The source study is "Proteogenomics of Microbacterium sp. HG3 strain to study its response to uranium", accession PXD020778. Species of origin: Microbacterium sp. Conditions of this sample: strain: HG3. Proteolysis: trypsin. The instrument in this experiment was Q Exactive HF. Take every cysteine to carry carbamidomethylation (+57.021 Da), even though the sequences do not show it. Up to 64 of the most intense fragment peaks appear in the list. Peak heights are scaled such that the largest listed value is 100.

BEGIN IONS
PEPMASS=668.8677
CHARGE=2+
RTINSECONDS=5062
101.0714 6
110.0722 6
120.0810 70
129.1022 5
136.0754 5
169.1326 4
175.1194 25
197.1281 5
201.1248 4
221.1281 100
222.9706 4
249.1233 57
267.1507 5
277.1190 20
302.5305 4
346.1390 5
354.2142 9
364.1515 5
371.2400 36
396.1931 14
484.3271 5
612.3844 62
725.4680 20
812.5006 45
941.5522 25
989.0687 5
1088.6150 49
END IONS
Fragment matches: 120.0810 imm F; 169.1326 PV-CO internal; 175.1194 y1; 197.1281 PV internal; 201.1248 SI internal; 221.1281 a2; 249.1233 b2; 277.1190 FE internal; 346.1390 FES-H2O internal; 354.2142 y3-NH3; 364.1515 FES internal; 371.2400 y3; 396.1931 b3; 484.3271 y4; 612.3844 y6; 725.4680 y7; 812.5006 y8; 941.5522 y9; 1088.6150 y10
Best hit: TFFESIGAIPVR, probability 0.99
Mods: none | Formula: C63H97N15O17 | Explained intensity: 93% | Cleavages seen: 8 of 11 | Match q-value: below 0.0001 | Precursor neutral mass: 1335.721 Da | Stretches of unproven order: T1-F2, G7-A8, P10-V11